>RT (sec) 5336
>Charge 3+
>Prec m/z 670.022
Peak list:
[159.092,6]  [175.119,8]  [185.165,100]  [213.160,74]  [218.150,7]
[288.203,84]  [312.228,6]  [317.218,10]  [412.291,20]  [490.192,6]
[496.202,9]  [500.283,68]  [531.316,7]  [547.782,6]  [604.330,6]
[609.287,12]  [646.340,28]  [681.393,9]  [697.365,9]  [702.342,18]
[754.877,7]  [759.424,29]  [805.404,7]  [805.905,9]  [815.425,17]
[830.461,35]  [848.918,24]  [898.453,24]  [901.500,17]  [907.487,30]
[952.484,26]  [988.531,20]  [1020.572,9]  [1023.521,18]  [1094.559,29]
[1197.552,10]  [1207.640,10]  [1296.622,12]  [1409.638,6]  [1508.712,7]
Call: VLVSTDWLAAHLSDPDLR, high, 99%
PTMs: none | Chemical formula: C90H142N24O28 | Monoisotopic mass: 2007.0425 Da | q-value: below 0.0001
Peak assignments: 159.09 = W immonium, 175.12 = y1, 185.17 = a2, 213.16 = b2, 288.20 = y2, 312.23 = b3, 490.19 = internal STDW, 500.28 = y4, 547.78 = y10^2, 604.33 = y11^2, 702.34 = y6, 805.40 = y14^2, 805.91 = y14^2 13C, 815.43 = y7, 848.92 = y15^2, 898.45 = y16^2, 952.48 = y8, 1023.52 = y9, 1094.56 = y10, 1207.64 = y11
Probably mixed in: KLGLPDGPELSAAIDDVVAK, charge 3, m/z 670.04; its peaks: 218.15 = y2, 317.22 = y3, 412.29 = b4, 531.32 = y5, 646.34 = y6, 681.39 = b7, 759.42 = y7, 830.46 = y8, 901.50 = y9, 907.49 = b9, 988.53 = y10, 1020.57 = b10

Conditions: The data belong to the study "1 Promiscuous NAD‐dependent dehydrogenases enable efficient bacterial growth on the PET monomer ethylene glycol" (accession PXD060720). Organism(s): Paracoccus denitrificans SD1. Experimental condition: material: cells. For digestion, trypsin was used. Which instrument and fragmentation? Orbitrap Exploris 480 and HCD.